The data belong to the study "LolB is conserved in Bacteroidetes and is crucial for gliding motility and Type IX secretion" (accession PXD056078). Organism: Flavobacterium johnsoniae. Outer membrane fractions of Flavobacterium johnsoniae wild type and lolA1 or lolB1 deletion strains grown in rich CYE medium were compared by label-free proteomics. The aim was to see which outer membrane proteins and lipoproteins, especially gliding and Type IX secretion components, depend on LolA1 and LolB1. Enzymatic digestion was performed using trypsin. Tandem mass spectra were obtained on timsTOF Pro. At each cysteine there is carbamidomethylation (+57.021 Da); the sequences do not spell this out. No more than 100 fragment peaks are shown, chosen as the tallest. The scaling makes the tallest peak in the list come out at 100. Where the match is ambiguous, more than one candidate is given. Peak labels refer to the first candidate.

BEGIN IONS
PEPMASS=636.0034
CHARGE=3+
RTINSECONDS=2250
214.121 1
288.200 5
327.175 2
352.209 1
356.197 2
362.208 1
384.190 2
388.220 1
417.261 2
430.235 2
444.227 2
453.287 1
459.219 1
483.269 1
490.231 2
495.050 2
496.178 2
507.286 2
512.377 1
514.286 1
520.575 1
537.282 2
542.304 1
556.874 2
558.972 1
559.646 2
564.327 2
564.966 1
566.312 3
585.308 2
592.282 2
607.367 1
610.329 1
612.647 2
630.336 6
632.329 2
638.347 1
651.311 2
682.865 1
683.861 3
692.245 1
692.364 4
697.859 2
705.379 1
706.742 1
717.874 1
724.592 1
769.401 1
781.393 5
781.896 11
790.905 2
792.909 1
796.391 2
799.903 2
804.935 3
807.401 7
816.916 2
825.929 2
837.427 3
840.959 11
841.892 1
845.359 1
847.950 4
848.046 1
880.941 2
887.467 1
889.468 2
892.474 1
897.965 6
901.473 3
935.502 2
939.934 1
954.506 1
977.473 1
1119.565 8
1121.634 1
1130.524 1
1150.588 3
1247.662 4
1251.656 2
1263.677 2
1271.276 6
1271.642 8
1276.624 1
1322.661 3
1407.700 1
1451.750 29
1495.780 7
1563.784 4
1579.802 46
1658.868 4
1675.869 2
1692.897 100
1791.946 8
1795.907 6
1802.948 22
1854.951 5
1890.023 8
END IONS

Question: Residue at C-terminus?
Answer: R, that is, arginine.

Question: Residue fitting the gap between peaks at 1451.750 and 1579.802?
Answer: Between the peaks lies a gap of 128.052, matching glutamine (Q), for which the residue mass is 128.059.

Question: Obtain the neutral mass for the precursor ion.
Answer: 1904.988 Da, found by subtracting 1.00728 from the m/z and multiplying the difference by 3.

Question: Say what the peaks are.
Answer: y2 (288.20) | y6 (692.36) | y7 (807.40) | y8 (935.50) | y10 (1150.59) | y11 (1263.68) | y11^2 (632.33) | y12^2 (682.87) | y13 (1451.75) | y14 (1579.80) | y15 (1692.90) | y15^3 (564.97) | y16 (1791.95) | b2 (214.12) | b5 (542.30) | b12 (1271.64) | y13-17^2 (717.87) | y14-18^2 (781.39) | y14-17^2 (781.90) | y15-17 (1675.87) | y16-18^2 (887.47) | b9-17 (954.51) | precursor-17^3 (630.34) | int(TNKD) (459.22)

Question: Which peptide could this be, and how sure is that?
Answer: {"NVLQSTLTNKDGAFELR": "99%"}
Looks chimeric with: IDALTFKPQVGEAYEVK, 3+, precursor 636.67. Ions: b5 (514.29) | y10 (1119.57) | y11 (1247.66) | y13 (1495.78)